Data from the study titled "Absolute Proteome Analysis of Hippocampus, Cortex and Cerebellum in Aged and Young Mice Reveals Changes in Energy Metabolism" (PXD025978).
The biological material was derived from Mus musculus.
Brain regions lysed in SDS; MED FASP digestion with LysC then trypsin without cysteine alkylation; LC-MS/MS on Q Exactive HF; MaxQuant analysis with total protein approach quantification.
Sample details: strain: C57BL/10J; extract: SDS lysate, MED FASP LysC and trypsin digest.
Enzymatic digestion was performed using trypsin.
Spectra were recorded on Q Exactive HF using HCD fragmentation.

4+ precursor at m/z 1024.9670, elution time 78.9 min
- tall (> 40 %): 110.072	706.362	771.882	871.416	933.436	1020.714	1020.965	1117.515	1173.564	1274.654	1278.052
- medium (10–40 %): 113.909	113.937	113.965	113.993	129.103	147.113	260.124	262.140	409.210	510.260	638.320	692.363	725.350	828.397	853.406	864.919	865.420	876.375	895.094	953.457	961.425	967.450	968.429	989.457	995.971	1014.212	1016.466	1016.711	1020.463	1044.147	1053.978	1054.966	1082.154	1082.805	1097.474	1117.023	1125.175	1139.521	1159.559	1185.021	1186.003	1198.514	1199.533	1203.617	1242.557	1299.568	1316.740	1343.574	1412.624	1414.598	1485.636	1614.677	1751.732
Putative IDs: {"TGTLTQNRMTVAHMWFDNQIHEADTTEDQSGATFDK": "99%"}
Mods: none | Molecular formula: C173H262N50O62S2 | Theoretical neutral mass: 4095.8327 Da | Precursor mass error: +1.5 ppm | Share of listed intensity explained: 76% | Bond coverage: 23 of 35 | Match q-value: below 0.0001 | Taxon: Mus musculus | Measured neutral mass: 4095.839 Da
Peak identities: immonium H at 110.072, y1-H2O at 129.103, y1 at 147.113, b3 at 260.124, y2 at 262.140, y3 at 409.210, y4 at 510.260, y6 at 638.320, b13^2 at 706.362, y7 at 725.350, b14^2 at 771.882, b21^3 at 828.397, y8 at 853.406, b15^2 at 864.919, b15^2 isotope at 865.420, b22^3 at 871.416, y16^2 at 876.375, b23^3 at 895.094, b24^3 at 933.436, y9 at 968.429, b17^2 at 995.971, precursor-H2O^4 at 1020.463, precursor-NH3^4 at 1020.714, precursor-NH3^4 isotope at 1020.965, y19^2 at 1053.978, b28^3 at 1082.154, y10 at 1097.474, b19^2 at 1117.023, b20^2 at 1173.564, y21^2 at 1185.021, y11 at 1198.514, b11 at 1203.617, b12 at 1274.654, y22^2 at 1278.052, y12 at 1299.568, y23^2 at 1343.574, y13 at 1414.598, y14 at 1485.636, y15 at 1614.677, y16 at 1751.732